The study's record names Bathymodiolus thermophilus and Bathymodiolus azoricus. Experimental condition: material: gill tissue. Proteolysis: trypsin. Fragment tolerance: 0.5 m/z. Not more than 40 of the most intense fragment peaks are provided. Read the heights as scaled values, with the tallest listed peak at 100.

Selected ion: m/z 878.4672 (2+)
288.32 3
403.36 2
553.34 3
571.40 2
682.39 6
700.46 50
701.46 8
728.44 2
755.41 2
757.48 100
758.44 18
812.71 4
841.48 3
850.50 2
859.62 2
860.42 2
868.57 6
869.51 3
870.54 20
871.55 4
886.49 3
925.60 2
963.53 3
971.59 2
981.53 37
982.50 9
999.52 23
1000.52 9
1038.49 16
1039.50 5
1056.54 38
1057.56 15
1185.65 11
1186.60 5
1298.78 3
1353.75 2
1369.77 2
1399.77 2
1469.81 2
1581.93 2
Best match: GTIDALEWIGPSLDLR
Posterior probability: 0.99
Other candidates: none
Molecular formula: C79H126N20O25; Precursor mass error: -0.3 ppm; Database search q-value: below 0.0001
Interpreted peaks:
y2: 288.32
y3: 403.36
b6-H2O: 553.34
b6: 571.40
b7-H2O: 682.39
y6: 700.46
y6 13C: 701.46
y7: 757.48
y7 13C: 758.44
b8-H2O: 868.57
y8: 870.54
y8 13C: 871.55
b8: 886.49
a9: 971.59
b9-H2O: 981.53
b9-H2O 13C: 982.50
b9: 999.52
b9 13C: 1000.52
b10-H2O: 1038.49
b10-H2O 13C: 1039.50
y9 or b10: 1056.54
y10: 1185.65
y10 13C: 1186.60
y11: 1298.78
b13: 1353.75
y12: 1369.77
b15: 1581.93